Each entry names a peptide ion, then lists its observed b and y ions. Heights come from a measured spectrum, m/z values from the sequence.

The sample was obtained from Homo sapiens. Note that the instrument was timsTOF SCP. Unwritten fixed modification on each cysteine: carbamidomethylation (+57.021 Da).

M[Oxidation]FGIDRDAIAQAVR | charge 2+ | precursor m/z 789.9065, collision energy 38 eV
465.22 1.000 = b4
473.28 0.964 = y4
728.44 0.255 = y7
843.47 0.773 = y8
922.41 0.555 = b8
1035.49 0.091 = b9

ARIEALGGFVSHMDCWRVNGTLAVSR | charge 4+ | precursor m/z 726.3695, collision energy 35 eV
646.39 0.714 = y6
993.97 0.978 = b17^2
1043.51 0.561 = b18^2
1100.53 1.000 = b19^2
1129.04 0.714 = b20^2

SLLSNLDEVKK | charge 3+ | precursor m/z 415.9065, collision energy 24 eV
374.28 0.658 = y3
466.76 0.626 = y8^2
503.32 0.781 = y4
515.28 0.529 = b5
523.30 1.000 = y9^2
618.35 0.703 = y5
731.43 0.787 = y6
845.47 1.000 = y7
932.50 0.316 = y8
1045.59 0.452 = y9

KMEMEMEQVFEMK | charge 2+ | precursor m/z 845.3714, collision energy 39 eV
389.19 1.000 = b3
407.20 0.627 = y3
520.23 0.627 = b4
554.26 0.398 = y4
649.27 0.551 = b5
653.33 0.449 = y5
781.39 0.831 = y6
909.35 0.551 = b7
910.43 0.449 = y7
1041.47 0.517 = y8
1136.48 0.432 = b9
1170.52 0.390 = y9